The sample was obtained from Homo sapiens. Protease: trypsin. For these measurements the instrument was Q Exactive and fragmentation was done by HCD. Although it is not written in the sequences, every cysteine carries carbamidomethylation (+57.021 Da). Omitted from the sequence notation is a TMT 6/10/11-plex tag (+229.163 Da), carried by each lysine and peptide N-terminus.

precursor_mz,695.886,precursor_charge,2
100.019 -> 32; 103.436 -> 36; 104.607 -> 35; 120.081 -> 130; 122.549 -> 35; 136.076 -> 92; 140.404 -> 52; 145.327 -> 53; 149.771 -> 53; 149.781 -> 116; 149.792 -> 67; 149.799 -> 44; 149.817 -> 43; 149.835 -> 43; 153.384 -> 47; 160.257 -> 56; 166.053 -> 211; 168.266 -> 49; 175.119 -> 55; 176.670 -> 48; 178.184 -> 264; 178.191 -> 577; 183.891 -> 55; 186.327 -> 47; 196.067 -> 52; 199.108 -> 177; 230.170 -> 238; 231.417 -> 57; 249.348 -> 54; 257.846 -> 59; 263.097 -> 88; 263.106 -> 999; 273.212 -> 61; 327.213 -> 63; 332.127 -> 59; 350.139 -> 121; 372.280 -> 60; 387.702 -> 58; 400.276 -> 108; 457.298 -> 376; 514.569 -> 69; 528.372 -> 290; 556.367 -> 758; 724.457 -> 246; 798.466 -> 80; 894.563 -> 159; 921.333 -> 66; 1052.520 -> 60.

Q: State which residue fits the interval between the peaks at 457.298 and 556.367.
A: The match is valine (V): gap 99.069, residue mass 99.068.

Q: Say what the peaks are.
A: y1 (166.053); y2 (263.106); y3 (350.139); b2 (400.276); b3 (457.298); b4 (556.367); b6 (724.457); b8 (894.563); y2-CH4SO (199.108); y3-H2O (332.127); a1 (273.212); a2 (372.280); a4 (528.372); immonium F (120.081); cleaved tag (230.170)

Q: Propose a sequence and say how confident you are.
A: AVGVPALGFSPM[Oxidation]
P(correct): 98%

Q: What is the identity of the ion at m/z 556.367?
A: m/z 556.367 is identified as b4, representing the first 4 residues (AVGV), charge 1+.

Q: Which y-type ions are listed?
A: y1, y2 and y3.

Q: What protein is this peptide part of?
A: Aminoacylase-1 (ACY1, Q03154), residues 354 to 365.

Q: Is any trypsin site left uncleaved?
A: No missed cleavages.